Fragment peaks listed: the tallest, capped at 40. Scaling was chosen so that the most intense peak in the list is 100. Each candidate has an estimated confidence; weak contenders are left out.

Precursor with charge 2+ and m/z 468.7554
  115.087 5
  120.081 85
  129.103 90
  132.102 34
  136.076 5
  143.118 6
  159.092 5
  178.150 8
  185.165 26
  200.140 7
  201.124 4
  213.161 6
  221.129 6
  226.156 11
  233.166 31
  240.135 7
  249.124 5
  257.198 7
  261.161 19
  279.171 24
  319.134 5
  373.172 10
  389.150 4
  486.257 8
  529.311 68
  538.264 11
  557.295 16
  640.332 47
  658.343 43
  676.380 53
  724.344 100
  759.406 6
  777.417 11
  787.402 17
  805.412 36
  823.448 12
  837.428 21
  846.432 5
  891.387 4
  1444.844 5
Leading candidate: KEDLATFI
ID confidence: 0.99
Competing matches: none in contention
Theoretical neutral mass: 935.4964 Da
Backbone bonds with an ion: 5 of 7
Taxon: Homo sapiens
Interpreted peaks: 120.08 (immonium F), 132.10 (y1+), 240.14 (b2-H2O+), 261.16 (y2-H2O+), 279.17 (y2+), 373.17 (b3+), 486.26 (b4+), 557.30 (b5+), 640.33 (b6-H2O+), 658.34 (b6+), 777.42 (a7+), 787.40 (b7-H2O+), 805.41 (b7+)

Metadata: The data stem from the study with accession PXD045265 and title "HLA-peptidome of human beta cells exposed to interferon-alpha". Species of origin: Homo sapiens. Immunopeptidomics of the human ECN90 beta-cell line, resting or exposed to interferon-alpha, to see how the cytokine changes the HLA class I peptide repertoire. Only interferon-alpha-treated runs are present in this subset, with biological replicates split into odd and even HPLC fractions. Sample details: strain: ECN90 beta-cell line; material: pancreatic beta cells; treatment: interferon-alpha; fraction: odd HPLC fractions pool. There was no protease digestion in this experiment. Measured on Q Exactive HF.